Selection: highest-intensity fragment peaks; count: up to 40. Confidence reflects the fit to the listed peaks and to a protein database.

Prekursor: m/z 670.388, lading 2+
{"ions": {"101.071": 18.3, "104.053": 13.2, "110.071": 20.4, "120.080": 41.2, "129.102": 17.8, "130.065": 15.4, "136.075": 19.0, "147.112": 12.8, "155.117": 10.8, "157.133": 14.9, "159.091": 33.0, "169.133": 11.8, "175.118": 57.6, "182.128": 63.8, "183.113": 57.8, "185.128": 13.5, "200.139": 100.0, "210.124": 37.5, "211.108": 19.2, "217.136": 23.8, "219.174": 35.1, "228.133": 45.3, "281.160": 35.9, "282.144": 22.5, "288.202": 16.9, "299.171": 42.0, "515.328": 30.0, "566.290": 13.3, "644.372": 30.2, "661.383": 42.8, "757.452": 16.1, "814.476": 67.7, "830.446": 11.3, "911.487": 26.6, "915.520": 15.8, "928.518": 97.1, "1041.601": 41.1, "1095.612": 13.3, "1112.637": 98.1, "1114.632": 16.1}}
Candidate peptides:
1) QVALNGLENILR (99%)
PTMs: none
Chemical formula: C58H102N18O18
Theoretical neutral mass: 1338.7619 Da
Share of listed intensity explained: 68%
Bond coverage: 9 of 11
Measured neutral mass: 1338.761 Da
Fragment ions:
- a1, 101.071
- internal AL-28, 157.133
- y1, 175.118
- internal AL, 185.128
- a2, 200.139
- b2-18, 210.124
- b2-17, 211.108
- b2, 228.133
- b3-18, 281.160
- b3-17, 282.144
- y2, 288.202
- b3, 299.171
- y4, 515.328
- b6-17, 566.290
- y5, 644.372
- parent-18^2+, 661.383
- y6, 757.452
- y7, 814.476
- y8-17, 911.487
- y8, 928.518
- y9, 1041.601
- y10-17, 1095.612
- y10, 1112.637

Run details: organism=Homo sapiens. Fragment ions were generated by HCD.